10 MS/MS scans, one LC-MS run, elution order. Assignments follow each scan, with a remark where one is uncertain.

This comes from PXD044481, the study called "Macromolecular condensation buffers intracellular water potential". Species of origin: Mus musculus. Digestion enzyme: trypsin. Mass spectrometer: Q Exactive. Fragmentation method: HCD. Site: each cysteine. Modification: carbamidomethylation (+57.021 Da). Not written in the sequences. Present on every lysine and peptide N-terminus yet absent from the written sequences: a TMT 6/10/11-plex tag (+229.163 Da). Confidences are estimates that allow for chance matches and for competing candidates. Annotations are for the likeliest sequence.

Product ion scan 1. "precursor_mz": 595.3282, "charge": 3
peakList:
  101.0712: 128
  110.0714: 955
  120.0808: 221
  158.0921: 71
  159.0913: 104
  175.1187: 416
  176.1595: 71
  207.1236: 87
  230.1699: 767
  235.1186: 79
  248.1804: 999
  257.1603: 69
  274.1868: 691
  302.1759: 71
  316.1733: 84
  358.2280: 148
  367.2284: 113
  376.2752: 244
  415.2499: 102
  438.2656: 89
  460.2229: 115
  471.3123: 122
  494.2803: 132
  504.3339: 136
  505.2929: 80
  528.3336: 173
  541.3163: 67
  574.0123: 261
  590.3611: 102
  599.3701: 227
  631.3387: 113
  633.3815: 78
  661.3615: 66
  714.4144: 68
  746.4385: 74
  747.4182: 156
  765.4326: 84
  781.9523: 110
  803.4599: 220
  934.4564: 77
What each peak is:
  101.0712 imm Q
  110.0714 imm H
  120.0808 imm F
  230.1699 whole tag
  358.2280 b1
  376.2752 y1
  471.3123 b2
  504.3339 y2
  599.3701 b3
  633.3815 y3
  746.4385 b4
  747.4182 y4
  803.4599 b5
Sequences that fit:
#1 QIQFGPHNEQK [0.90]

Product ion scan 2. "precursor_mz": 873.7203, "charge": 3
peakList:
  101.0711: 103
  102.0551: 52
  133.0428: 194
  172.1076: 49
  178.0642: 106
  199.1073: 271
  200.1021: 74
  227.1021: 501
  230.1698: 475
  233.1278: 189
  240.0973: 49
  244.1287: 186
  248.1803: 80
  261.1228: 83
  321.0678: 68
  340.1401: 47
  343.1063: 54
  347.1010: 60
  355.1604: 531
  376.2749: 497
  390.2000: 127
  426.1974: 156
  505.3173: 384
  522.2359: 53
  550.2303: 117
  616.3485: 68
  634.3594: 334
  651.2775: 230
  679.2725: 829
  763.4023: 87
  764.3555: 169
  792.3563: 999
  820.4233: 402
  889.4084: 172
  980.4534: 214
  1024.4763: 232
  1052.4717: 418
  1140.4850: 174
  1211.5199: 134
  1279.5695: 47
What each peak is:
  101.0711 imm Q
  102.0551 imm E
  133.0428 imm C(cam)
  172.1076 internal QA-28
  199.1073 internal PE-28
  200.1021 internal QA
  227.1021 internal PE
  230.1698 whole tag
  233.1278 internal PY-28
  261.1228 internal PY
  321.0678 internal CC
  347.1010 internal CGE
  355.1604 internal PEQ
  376.2749 y1
  390.2000 b1
  426.1974 internal PEQA
  505.3173 y2
  522.2359 a2
  550.2303 b2
  616.3485 y3-18
  634.3594 y3
  651.2775 a3
  679.2725 b3
  763.4023 y4
  792.3563 b4
  820.4233 y5
  889.4084 b5
  980.4534 y6
  1024.4763 a6
  1052.4717 b6
  1140.4850 y7
  1211.5199 y8
Sequences that fit:
#1 CCELPYPEQACCGEEEK with an M+2 precursor [0.99]

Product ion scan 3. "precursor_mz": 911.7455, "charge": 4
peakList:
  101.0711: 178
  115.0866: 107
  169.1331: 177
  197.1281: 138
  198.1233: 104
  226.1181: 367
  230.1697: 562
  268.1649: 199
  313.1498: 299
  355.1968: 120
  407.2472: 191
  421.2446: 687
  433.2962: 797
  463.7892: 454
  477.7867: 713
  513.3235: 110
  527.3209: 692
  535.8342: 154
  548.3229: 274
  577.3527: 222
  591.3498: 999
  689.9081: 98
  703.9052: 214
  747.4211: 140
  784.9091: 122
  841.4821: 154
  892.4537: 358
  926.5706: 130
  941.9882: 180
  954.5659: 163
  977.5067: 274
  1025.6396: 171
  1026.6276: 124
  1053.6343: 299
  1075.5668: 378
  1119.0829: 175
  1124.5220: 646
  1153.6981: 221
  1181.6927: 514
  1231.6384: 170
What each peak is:
  101.0711 imm Q
  169.1331 internal PV-28
  197.1281 internal PV
  198.1233 internal QP-28
  226.1181 internal QP
  230.1697 whole tag
  268.1649 internal PVA
  313.1498 internal PQS
  355.1968 internal SPVA
  421.2446 b5^2
  433.2962 y2
  477.7867 b6^2
  527.3209 b7^2
  548.3229 y3
  591.3498 b8^2
  703.9052 b10^2
  747.4211 b11^2
  784.9091 y10^2
  841.4821 b5
  892.4537 y12^2
  926.5706 a6
  941.9882 y13^2
  954.5659 b6
  977.5067 y14^2
  1025.6396 a7
  1053.6343 b7
  1075.5668 y16^2
  1119.0829 y17^2
  1124.5220 y8
  1153.6981 a8
  1181.6927 b8
  1231.6384 y19^2
Sequences that fit:
#1 RQAQQIVQPQSPVAVSQSKPGCFDN[Deamidated]GK with an M+1 precursor [0.90]

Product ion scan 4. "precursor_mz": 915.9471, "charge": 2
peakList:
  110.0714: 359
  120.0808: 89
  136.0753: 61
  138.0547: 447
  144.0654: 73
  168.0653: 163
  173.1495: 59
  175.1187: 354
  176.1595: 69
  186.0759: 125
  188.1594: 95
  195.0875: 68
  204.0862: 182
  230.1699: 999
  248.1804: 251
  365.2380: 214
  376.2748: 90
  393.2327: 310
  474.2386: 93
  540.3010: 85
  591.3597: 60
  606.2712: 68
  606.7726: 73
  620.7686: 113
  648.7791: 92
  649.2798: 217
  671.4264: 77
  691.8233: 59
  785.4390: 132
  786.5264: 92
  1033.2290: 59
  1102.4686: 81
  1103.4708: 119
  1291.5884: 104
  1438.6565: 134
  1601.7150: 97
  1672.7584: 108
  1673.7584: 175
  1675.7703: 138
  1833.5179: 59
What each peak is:
  110.0714 imm H
  120.0808 imm F
  136.0753 imm Y
  175.1187 y1
  230.1699 whole tag
  365.2380 a1
  393.2327 b1
  540.3010 b2
  591.3597 y5
  648.7791 b9^2
  649.2798 b9^2 iso1
  785.4390 y7
  1102.4686 b7
  1103.4708 b7 iso1
Sequences that fit:
#1 YFTCDEGHGIFVR with an M+1 precursor [0.99]

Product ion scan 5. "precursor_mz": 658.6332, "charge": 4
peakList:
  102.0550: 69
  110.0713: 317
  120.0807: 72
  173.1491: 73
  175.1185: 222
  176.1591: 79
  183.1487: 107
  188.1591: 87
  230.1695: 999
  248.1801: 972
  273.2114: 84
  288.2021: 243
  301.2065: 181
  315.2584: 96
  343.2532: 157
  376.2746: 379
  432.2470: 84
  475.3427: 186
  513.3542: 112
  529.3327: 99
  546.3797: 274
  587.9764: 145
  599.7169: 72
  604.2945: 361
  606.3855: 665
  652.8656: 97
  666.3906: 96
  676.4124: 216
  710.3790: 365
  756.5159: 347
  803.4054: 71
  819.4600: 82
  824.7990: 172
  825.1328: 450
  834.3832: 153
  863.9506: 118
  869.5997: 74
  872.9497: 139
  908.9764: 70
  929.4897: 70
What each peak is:
  102.0550 imm E
  230.1695 whole tag
  273.2114 a1
  301.2065 b1
  376.2746 y1
  432.2470 b2
  475.3427 y2
  513.3542 y7^2
  546.3797 y3
  587.9764 b12^3
  599.7169 y12^3
  604.2945 b4
  606.3855 y9^2
  652.8656 b8^2
  676.4124 y14^3
  710.3790 b9^2
  756.5159 y5
  803.4054 b11^2
  834.3832 b6
  869.5997 y6
  872.9497 b12-17^2
  929.4897 b13-17^2
Sequences that fit:
#1 AMGDTEIKDGERLPLAVK with an M+1 precursor [0.99]

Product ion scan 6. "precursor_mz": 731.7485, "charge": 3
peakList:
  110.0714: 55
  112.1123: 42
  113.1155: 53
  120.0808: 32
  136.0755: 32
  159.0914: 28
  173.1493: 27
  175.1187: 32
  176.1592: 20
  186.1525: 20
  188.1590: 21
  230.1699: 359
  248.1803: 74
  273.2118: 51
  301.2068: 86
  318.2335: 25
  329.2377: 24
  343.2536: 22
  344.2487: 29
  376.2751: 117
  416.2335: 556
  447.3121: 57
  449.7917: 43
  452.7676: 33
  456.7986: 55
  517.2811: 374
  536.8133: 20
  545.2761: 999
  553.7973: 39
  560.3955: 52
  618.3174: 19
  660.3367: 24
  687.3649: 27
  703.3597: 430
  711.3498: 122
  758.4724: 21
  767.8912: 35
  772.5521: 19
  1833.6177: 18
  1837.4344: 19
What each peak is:
  159.0914 imm W
  230.1699 whole tag
  376.2751 y1
  447.3121 y2
  452.7676 b3^2
  553.7973 b5^2
  560.3955 y3
  618.3174 b6^2
  711.3498 b8^2
  767.8912 b9^2
  772.5521 y5
Sequences that fit:
#1 W[Oxidation]KDSDEADLVLAK [0.75]

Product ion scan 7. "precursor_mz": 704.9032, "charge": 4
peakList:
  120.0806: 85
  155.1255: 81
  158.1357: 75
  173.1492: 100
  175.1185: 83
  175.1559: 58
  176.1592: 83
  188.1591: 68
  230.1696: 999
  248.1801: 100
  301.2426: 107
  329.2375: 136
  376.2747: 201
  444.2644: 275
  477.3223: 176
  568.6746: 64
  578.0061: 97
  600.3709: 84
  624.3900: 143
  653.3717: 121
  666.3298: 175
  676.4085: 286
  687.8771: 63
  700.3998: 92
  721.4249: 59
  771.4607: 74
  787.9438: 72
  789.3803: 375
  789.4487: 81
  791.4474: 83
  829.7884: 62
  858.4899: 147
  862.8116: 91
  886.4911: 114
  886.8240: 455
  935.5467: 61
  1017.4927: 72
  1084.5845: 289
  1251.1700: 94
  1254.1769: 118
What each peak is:
  120.0806 imm F
  230.1696 whole tag
  301.2426 a1
  329.2375 b1
  376.2747 y1
  444.2644 b2
  477.3223 y2
  578.0061 b9^3
  600.3709 y9^3
  624.3900 y3
  653.3717 b11^3
  676.4085 y11^3
  687.8771 b8^2
  700.3998 prec-17^4
  721.4249 y8^2
  771.4607 y4
  789.3803 b5
  791.4474 y14^3
  829.7884 y15^3
  858.4899 y5
  1017.4927 b7
  1084.5845 y7
Sequences that fit:
#1 VDTEDVEKKPESFFTK with an M+1 precursor [0.99]

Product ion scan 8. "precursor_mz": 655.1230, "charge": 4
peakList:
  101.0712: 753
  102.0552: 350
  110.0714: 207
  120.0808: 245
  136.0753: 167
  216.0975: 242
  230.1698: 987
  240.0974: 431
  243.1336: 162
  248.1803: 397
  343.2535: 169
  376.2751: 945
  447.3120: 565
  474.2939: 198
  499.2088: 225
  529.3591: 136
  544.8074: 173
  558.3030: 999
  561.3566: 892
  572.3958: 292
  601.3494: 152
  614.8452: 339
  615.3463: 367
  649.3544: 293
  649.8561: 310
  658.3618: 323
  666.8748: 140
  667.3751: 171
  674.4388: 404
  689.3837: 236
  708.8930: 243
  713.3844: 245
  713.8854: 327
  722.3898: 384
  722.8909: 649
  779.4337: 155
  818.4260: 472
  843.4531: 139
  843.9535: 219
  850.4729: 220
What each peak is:
  101.0712 imm Q
  102.0552 imm E
  216.0975 internal SQ
  230.1698 whole tag
  243.1336 internal LE
  343.2535 b1
  376.2751 y1
  447.3120 y2
  558.3030 b8^2
  561.3566 y3
  614.8452 b9^2
  615.3463 b9^2 iso1
  649.3544 b10-18^2
  649.8561 b10-18^2 iso1
  658.3618 b10^2
  674.4388 y4
  713.3844 b11-18^2
  713.8854 b11-18^2 iso1
  722.3898 b11^2
  722.8909 b11^2 iso1
  843.4531 b13^2
  843.9535 b13^2 iso1
Sequences that fit:
#1 LRENSASQISQLEQQLNAK with an M+2 precursor [0.90]

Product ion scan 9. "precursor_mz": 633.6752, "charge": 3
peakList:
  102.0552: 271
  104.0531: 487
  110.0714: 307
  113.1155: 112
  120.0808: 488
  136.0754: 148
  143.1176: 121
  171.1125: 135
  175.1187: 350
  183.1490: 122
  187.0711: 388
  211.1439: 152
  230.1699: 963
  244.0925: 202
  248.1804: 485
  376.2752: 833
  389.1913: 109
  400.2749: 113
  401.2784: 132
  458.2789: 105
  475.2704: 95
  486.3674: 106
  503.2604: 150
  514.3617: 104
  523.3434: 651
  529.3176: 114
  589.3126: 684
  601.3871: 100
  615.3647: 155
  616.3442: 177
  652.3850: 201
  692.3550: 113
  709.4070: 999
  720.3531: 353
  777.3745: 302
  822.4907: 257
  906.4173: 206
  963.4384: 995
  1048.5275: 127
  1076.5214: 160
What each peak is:
  102.0552 imm E
  104.0531 imm M
  120.0808 imm F
  143.1176 internal GL-28
  171.1125 internal GL
  187.0711 internal GE
  230.1699 whole tag
  244.0925 internal GEG
  376.2752 y1
  475.2704 b3
  523.3434 y2
  589.3126 b4
  652.3850 y3
  692.3550 a5
  709.4070 y4
  720.3531 b5
  777.3745 b6
  822.4907 y5
  906.4173 b7
  963.4384 b8
  1048.5275 a9
  1076.5214 b9
Sequences that fit:
#1 SGTNMGEGLLGEFK with an M+1 precursor [0.99]

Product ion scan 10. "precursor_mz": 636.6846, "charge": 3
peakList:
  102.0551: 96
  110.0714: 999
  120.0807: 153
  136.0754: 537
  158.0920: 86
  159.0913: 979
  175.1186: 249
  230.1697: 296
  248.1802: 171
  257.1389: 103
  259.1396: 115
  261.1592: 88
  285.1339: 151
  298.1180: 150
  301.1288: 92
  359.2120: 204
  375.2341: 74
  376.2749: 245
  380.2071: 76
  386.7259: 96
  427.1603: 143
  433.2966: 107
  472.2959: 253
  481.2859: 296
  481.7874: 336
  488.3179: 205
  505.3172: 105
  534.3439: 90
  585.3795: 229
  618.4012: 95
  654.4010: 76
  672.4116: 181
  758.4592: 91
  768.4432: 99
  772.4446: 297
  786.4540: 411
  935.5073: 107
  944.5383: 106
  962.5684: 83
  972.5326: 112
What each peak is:
  102.0551 imm E
  110.0714 imm H
  120.0807 imm F
  136.0754 imm Y
  158.0920 y1-17
  159.0913 imm W
  175.1186 y1
  230.1697 whole tag
  257.1389 internal HF-28
  259.1396 y2-17
  261.1592 internal FL
  285.1339 internal HF
  301.1288 internal NW
  359.2120 b1
  375.2341 y3
  386.7259 y6^2
  472.2959 b2
  488.3179 y4
  585.3795 b3
  654.4010 b4-18
  672.4116 b4
  758.4592 a5
  768.4432 b5-18
  772.4446 y6
  786.4540 b5
  935.5073 y7
  944.5383 a6
  972.5326 b6
Sequences that fit:
#1 ELLSNWYHFLVTR with an M+1 precursor [0.99]